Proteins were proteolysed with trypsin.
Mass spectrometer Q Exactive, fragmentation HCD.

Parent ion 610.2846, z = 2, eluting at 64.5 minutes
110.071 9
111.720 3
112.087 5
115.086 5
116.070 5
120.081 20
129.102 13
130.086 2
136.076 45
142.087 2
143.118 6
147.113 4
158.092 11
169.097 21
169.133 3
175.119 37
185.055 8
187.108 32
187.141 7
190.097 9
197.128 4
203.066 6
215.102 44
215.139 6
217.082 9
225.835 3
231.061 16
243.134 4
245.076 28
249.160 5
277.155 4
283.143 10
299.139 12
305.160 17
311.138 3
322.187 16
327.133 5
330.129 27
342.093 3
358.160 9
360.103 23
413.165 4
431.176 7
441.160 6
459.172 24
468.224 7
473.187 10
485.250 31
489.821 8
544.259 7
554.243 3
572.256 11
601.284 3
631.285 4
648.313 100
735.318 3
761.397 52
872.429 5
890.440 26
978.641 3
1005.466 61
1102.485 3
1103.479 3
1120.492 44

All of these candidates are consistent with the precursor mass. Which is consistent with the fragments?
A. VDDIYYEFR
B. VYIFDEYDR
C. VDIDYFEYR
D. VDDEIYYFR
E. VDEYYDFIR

D, i.e. VDDEIYYFR. Count of matched b and y ions: 7 for A, 2 for B, 4 for C, 13 for D and 4 for E.

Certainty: 0.99
Interpreted peaks: 175.119 [y1], 322.187 [y2], 485.250 [y3], 648.313 [y4], 761.397 [y5], 890.440 [y6], 1005.466 [y7], 1120.492 [y8], 215.102 [b2], 330.129 [b3], 459.172 [b4], 572.256 [b5], 735.318 [b6], 158.092 [y1-NH3], 305.160 [y2-NH3], 468.224 [y3-NH3], 631.285 [y4-NH3], 872.429 [y6-H2O], 1102.485 [y8-H2O], 441.160 [b4-H2O], 554.243 [b5-H2O], 187.108 [a2], 431.176 [a4], 544.259 [a5], 601.284 [precursor-H2O^2], 203.066 [int DD-CO], 215.139 [int EI-CO], 217.082 [int DE-CO], 231.061 [int DD], 243.134 [int EI], 245.076 [int DE], 249.160 [int IY-CO], 277.155 [int IY], 283.143 [int YF-CO], 299.139 [int YY-CO], 311.138 [int YF], 327.133 [int YY], 342.093 [int DDE-H2O], 358.160 [int DEI], 360.103 [int DDE], 473.187 [int DDEI], 112.087 [imm R-NH3], 120.081 [imm F], 136.076 [imm Y], 1103.479 [y8-H2O 13C]